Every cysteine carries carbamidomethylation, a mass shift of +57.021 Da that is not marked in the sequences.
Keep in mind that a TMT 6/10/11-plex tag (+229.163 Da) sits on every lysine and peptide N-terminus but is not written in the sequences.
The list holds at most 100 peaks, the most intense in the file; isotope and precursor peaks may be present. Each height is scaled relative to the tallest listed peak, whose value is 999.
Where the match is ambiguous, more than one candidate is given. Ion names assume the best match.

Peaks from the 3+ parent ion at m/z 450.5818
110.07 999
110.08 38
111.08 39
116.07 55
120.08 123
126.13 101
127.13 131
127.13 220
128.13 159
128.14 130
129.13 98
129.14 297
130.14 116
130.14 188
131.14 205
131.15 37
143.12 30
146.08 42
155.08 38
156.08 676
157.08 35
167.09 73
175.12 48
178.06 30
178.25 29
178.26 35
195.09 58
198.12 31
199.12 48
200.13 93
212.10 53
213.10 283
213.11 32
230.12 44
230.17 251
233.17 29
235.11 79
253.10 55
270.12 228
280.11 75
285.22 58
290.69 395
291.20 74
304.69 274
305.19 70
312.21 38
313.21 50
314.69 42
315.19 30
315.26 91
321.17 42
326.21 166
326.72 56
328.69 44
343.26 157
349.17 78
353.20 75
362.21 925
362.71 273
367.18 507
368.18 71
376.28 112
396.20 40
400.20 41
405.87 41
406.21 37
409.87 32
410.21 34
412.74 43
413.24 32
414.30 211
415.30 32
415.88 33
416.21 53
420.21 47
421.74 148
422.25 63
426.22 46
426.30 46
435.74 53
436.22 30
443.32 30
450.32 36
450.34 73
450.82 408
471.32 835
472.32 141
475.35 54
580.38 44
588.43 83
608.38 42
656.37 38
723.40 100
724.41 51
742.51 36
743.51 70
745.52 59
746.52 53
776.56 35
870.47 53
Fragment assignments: y(1) +H = 156.08, y(2) +G = 213.10, y(3) +G = 270.12, y(4) +P = 367.18, b(1) +I = 343.26, b(2) +A = 414.30, b(3) +G = 471.32, b(4) +H = 608.38, b(4)(2+) = 304.69, b(5) +D = 723.40, b(5)(2+) = 362.21, b(6) +F = 870.47, b(6)(2+) = 435.74, y(2)-18 = 195.09, y(4)-18 = 349.17, b(5)-18(2+) = 353.20, a(1) = 315.26, a(3) = 443.32, a(4) = 580.38, PG internal = 155.08, PGG internal = 212.10, HD internal = 253.10, imm. H = 110.07, imm. F = 120.08, whole tag = 230.17, reporter = 126.13, reporter = 127.13, reporter = 127.13, reporter = 128.13, reporter = 128.14, reporter = 129.13, reporter = 129.14, reporter = 130.14, reporter = 130.14, reporter = 131.14, reporter = 131.15, imm. H 13C = 111.08, y(1) 13C = 157.08, b(4)(2+) 13C = 305.19, b(5)(2+) 13C = 362.71, y(4) 13C = 368.18, b(2) 13C = 415.30, b(3) 13C = 472.32, b(5) 13C = 724.41
Top candidate: IAGHDFIPGGH (prob. 0.99)
Modified residues: only the fixed ones; Molecular formula: C59[13C]4H93N16[15N]O16; Monoisotopic mass: 1348.7091 Da; Precursor error: +10.7 ppm; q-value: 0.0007; Protein's organism: Desulfitobacterium hafniense; Neutral mass: 1348.724 Da; Specificity: one end was not made by the enzyme; Stretches of unproven order: none

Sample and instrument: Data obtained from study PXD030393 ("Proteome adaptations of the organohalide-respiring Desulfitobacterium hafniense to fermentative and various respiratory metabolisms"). Species: Desulfitobacterium hafniense DCB-2. The sample: strain: DCB-2; material: cells; extract: OFF-Gel peptide fraction; fraction: 08. The digest was prepared with trypsin. How were the spectra acquired? On Orbitrap Fusion Lumos, using HCD.